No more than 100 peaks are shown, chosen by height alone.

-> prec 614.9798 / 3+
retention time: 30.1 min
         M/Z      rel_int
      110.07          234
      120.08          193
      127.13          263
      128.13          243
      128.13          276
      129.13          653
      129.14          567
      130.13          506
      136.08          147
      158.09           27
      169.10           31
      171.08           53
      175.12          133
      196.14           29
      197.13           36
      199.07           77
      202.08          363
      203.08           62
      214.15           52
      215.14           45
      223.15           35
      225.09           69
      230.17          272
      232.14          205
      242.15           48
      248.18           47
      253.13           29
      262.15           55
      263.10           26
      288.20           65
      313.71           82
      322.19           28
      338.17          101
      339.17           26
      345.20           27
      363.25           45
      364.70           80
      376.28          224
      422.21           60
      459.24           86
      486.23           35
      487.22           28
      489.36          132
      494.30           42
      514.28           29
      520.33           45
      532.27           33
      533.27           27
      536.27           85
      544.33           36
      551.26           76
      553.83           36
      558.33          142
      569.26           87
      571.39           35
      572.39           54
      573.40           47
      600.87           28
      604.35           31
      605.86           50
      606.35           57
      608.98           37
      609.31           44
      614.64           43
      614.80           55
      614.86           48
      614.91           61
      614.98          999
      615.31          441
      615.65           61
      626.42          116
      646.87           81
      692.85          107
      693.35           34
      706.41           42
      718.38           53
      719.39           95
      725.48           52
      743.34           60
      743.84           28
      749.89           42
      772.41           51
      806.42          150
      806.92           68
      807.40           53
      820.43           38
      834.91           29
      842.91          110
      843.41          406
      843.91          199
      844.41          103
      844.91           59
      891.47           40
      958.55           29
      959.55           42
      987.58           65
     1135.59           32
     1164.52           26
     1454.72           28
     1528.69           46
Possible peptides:
1) [TMT6plex]-NDLAEVEDAQMK[TMT6plex] and a sodium ion in place of a proton (+21.982 Da), position not fixed by the fragments (probable)
Protein match: GatB/YqeY domain-containing protein (EU348_19545, A0A411DSA0); Observed mass: 1841.918 Da
Peaks accounted for: 127.13 -> tag reporter; 128.13 -> tag reporter; 128.13 -> tag reporter; 129.13 -> tag reporter; 129.14 -> tag reporter; 130.13 -> tag reporter; 230.17 -> tag ion; 345.20 -> y4-NH3 2+; 376.28 -> y1; 422.21 -> y5 2+; 459.24 -> b2; 536.27 -> y7 2+; 544.33 -> a3; 608.98 -> prec-H2O 3+; 609.31 -> prec-NH3 3+; 614.98 -> prec 3+; 692.85 -> y10 2+; 693.35 -> y10 2+ iso1; 706.41 -> y4; 772.41 -> b5; 843.41 -> y5; 844.41 -> y5 iso1

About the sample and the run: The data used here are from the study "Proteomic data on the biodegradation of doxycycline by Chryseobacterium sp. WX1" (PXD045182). Sample species: Chryseobacterium sp. P567. Proteins were subjected to digestion with trypsin. For these measurements the instrument was Orbitrap Exploris 480 and fragmentation was done by HCD.